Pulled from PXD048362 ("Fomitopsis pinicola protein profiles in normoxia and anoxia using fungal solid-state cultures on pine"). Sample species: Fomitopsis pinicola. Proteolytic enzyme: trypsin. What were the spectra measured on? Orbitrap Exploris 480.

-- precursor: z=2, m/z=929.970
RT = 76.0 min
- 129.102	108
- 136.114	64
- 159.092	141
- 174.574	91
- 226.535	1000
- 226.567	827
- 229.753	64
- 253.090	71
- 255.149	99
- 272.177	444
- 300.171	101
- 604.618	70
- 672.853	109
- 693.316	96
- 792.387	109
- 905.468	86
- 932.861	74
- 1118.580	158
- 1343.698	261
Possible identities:
1) WIESPQGGVLVTGSWDK, probability 90%
PTMs: none; Theoretical neutral mass: 1857.9261 Da; Intensity explained: 38%; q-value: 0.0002
Marked peaks:
mz,ion
272.177,a2
1343.698,y13
1118.580,y11
159.092,immonium W
792.387,y7
129.102,y1-H2O
300.171,b2
693.316,y6
905.468,y8